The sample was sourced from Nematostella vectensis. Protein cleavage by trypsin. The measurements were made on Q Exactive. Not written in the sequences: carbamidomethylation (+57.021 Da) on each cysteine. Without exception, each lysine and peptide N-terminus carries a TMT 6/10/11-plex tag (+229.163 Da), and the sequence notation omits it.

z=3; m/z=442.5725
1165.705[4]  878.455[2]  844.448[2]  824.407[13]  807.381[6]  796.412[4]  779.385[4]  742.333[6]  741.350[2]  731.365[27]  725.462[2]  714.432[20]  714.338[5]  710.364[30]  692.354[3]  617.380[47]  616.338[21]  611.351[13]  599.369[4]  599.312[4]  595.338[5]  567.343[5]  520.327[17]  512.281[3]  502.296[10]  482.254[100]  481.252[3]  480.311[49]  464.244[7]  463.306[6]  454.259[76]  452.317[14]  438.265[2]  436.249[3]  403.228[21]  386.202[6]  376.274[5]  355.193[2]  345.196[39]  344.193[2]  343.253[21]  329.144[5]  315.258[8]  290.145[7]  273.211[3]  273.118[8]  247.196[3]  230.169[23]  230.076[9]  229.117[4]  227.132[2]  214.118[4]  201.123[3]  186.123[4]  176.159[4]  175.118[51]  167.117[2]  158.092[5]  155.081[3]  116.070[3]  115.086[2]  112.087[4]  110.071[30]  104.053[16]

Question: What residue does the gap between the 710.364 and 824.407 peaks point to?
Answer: A gap of 114.043 fits asparagine (N), residue mass 114.043.

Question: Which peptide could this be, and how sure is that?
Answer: DHIDNVLDR (99%)

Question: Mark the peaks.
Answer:
- b2, 482.254
- a2, 454.259
- y1, 175.118
- b1, 345.196
- H immonium, 110.071
- b4, 710.364
- y6, 731.365
- whole tag, 230.169
- y3, 403.228
- y5, 616.338
- b5, 824.407
- y4, 502.296
- internal DN, 230.076
- y2-NH3, 273.118
- y2, 290.145
- b2-H2O, 464.244
- b5-NH3, 807.381
- y3-NH3, 386.202
- y1-NH3, 158.092
- y6-NH3, 714.338
- b3, 595.338
- internal DNV, 329.144
- a3, 567.343
- internal ID, 229.117
- internal NV-CO, 186.123
- R-NH3 immonium, 112.087
- y5-NH3, 599.312
- internal NV, 214.118
- a5, 796.412
- internal ID-CO, 201.123
- b4-H2O, 692.354
- y7, 844.448

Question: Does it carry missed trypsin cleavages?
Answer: The peptide contains none.

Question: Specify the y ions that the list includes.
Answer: y1, y2, y3, y4, y5, y6 and y7.

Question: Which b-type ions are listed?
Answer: b1, b2, b3, b4 and b5.

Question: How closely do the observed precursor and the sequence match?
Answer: The mass error is +1.4 ppm, as the calculated m/z is 442.5719.